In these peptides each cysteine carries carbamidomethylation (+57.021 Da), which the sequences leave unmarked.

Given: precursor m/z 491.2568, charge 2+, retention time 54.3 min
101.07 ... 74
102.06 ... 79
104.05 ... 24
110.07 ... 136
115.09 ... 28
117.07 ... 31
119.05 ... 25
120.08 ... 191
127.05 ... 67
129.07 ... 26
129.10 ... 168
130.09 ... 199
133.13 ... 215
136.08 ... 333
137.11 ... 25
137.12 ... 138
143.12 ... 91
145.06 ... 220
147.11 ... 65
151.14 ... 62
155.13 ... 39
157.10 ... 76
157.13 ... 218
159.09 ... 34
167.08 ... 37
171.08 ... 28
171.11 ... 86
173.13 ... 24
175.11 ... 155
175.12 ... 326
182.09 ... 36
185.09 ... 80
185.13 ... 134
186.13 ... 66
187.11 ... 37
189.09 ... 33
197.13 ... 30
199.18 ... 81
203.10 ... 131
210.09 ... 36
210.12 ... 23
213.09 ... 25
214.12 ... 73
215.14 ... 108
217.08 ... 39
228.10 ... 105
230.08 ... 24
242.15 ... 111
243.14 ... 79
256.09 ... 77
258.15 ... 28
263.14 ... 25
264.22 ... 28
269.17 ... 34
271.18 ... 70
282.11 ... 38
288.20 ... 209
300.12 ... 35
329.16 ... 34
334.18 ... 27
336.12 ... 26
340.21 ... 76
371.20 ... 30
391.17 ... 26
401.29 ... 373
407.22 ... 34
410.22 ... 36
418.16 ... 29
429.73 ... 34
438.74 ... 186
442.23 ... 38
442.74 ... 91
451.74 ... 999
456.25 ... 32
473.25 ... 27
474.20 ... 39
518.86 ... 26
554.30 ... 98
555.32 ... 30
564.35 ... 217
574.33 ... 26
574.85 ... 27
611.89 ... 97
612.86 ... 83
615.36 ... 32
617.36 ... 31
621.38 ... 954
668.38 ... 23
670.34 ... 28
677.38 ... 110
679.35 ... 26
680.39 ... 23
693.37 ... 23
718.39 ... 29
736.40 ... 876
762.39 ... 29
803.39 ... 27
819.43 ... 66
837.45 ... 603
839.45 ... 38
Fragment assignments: 175.12 (y1 +R), 288.20 (y2 +L), 401.29 (y3 +L), 564.35 (y4 +Y), 621.38 (y5 +G), 736.40 (y6 +D), 837.45 (y7 +T), 145.06 (b1 +[+43.0058]-T), 418.16 (b4 +TDG), 271.18 (y2-NH3), 718.39 (y6-H2O), 410.22 (y7-H2O++), 228.10 (b2-H2O), 117.07 (a1), 189.09 (internal TD-CO), 217.08 (internal TD), 334.18 (internal GYL), 336.12 (internal DGY), 136.08 (Y immonium)
Candidate: [+43.0058]-TTDGYLLR
Confidence: 0.99
Modified residues: carbamylation on the N-terminus
Chemical formula: C42H68N12O15
Calculated monoisotopic mass: 980.4927 Da
Precursor mass error: +6.4 ppm
Intensity explained: 42%
Bond coverage: 7 of 7

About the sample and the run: This sample is of Homo sapiens origin. Experimental condition: extract: whole proteome; method: triplex SILAC (light/medium/heavy), basic reversed-phase fractionation, Q Exactive; silac mix: light DMSO, medium lenalidomide 1 uM, heavy lenalidomide 10 uM; fraction: 19. The digest was prepared with trypsin. Fragmentation was carried out by HCD.